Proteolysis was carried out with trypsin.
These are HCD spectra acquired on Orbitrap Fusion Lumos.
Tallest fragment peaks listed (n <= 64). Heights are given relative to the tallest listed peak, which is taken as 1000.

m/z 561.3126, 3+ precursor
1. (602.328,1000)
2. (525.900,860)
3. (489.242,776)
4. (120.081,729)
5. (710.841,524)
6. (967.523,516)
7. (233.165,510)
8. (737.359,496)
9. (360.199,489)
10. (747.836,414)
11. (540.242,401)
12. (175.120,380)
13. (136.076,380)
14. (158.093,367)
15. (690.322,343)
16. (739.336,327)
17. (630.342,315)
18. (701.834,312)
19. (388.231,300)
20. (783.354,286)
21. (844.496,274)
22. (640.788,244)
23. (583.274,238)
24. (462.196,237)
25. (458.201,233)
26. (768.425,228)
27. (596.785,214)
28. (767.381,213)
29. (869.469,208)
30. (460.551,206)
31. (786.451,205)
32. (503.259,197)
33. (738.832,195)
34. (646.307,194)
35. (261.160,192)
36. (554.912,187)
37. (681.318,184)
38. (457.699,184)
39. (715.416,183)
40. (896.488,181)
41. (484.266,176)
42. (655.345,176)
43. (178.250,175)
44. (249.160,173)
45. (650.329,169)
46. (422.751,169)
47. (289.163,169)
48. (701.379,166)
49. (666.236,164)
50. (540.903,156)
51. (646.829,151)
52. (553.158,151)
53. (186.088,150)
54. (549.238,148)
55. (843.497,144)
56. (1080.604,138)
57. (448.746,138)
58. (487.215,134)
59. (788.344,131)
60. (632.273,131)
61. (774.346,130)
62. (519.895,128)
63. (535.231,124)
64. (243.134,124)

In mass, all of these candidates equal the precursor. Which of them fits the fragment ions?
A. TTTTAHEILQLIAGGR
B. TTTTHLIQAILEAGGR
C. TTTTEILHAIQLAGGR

B, sequence TTTTHLIQAILEAGGR. Matched fragment ions of the b and y series: 3 for A, 14 for B and 3 for C.

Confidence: 99%
Labelled peaks:
y6	602.328
y5	489.242
b9	967.523
y4	360.199
y1	175.120
y1-NH3	158.093
b7	768.425
y8	786.451
y7	715.416
b8	896.488
b9++	484.266
b6	655.345
y3	289.163
internal AGG	186.088
b10	1080.604
b8++	448.746